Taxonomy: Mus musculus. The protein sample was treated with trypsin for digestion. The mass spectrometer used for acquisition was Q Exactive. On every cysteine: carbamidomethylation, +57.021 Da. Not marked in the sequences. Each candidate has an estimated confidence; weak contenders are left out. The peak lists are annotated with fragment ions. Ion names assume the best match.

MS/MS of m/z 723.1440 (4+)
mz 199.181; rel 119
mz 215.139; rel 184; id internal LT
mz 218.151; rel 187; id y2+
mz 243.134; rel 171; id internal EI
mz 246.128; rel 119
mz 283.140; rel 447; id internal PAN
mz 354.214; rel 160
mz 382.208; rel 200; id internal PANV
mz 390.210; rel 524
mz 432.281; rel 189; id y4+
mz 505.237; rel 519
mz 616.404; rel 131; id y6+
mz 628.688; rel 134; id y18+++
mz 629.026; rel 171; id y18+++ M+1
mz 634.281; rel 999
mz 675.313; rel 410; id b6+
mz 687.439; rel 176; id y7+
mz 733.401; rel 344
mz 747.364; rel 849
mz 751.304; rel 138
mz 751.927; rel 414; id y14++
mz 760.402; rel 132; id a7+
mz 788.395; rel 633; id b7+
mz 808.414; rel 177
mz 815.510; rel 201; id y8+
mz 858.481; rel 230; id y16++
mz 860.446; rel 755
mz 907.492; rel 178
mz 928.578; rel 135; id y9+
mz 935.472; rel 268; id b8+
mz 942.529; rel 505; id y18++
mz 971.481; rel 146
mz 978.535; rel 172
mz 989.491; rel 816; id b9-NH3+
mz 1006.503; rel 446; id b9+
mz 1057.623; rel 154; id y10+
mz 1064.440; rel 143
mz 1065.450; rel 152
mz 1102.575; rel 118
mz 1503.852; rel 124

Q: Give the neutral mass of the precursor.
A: Applying (m/z − 1.00728) × 4 yields 2888.547 Da.

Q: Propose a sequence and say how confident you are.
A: KLGESCIFAPANVTSEKEIQAALTLAK [99%]
Apparently also in the isolation window: ASDGFCIAQNIELIEDSQR (3+, m/z 722.68): 390.21 y3+ | 505.24 y4+ | 634.28 y5+ | 747.36 y6+ | 751.30 b7+ | 860.45 y7+ | 1102.58 y9+